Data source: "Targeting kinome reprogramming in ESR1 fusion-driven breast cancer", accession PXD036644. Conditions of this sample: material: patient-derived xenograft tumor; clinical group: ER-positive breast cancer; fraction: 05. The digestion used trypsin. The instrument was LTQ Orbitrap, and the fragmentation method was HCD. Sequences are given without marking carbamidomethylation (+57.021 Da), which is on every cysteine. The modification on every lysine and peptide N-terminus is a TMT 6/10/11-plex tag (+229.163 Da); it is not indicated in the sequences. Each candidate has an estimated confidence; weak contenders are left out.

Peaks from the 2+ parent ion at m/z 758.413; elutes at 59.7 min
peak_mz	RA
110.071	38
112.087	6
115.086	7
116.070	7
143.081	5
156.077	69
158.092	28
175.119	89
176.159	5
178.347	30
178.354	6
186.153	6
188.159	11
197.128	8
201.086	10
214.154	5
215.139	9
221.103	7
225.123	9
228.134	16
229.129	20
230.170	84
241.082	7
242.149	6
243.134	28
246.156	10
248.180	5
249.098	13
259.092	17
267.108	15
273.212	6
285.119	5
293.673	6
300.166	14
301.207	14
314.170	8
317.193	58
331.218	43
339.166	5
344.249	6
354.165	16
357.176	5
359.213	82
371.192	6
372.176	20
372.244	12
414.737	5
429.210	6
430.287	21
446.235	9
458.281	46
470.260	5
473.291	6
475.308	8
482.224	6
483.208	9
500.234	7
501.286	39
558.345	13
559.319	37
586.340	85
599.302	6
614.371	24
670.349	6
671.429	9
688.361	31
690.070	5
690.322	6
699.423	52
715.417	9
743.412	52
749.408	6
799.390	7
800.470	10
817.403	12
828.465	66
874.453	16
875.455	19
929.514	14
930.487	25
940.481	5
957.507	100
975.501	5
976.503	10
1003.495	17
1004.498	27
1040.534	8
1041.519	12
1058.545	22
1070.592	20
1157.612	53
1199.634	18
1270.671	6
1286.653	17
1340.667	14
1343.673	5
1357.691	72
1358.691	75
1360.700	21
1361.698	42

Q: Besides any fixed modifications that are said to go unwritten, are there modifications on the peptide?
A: No, none.

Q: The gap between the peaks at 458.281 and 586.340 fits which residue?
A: A difference of 128.059 is observed; it matches glutamine (Q), residue mass 128.059.

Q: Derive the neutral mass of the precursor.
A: Mass (neutral) 1514.811 Da, computed as (m/z − 1.00728) × 2.

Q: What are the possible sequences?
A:
* EVQLEELEAAR: 0.99

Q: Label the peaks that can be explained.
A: imm(R-NH3) (112.087); int. AA-CO (115.086); int. AA (143.081); y1-NH3 (158.092); y1 (175.119); int. EA (201.086); int. QL-CO (214.154); int. LE-CO (215.139); int. LE-H2O (225.123); int. VQ (228.134); y2-NH3 (229.129); whole tag (230.170); int. EE-H2O (241.082); int. QL (242.149); int. LE (243.134); y2 (246.156); int. EE (259.092); y3-NH3 (300.166); int. LEA (314.170); y3 (317.193); a1 (331.218); int. LEE-H2O (354.165); b1 (359.213); int. QLE (371.192); int. LEE (372.176); y4-NH3 (429.210); a2 (430.287); y4 (446.235); b2 (458.281); int. VQLE (470.260); int. QLEE (500.234); a3 (558.345); y5 (559.319); b3 (586.340); y6-H2O (670.349); a4 (671.429); y6 (688.361); b4 (699.423); parent-H2O++ (749.408); y7-H2O (799.390); a5 (800.470); y7 (817.403); b5 (828.465); a6 (929.514); y8 (930.487); b6-NH3 (940.481); b6 (957.507); y9-H2O (1040.534); y9-NH3 (1041.519); y9 (1058.545); b7 (1070.592); y10 (1157.612); b8 (1199.634); b9 (1270.671)

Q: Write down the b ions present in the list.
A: b1, b2, b3, b4, b5, b6, b7, b8 and b9.

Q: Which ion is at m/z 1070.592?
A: The annotation at m/z 1070.592 is b7, which stands for the first 7 residues (EVQLEEL), charge 1+.

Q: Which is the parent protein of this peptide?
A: Galactokinase (GALK1, P51570, Homo sapiens), residues 257 to 267.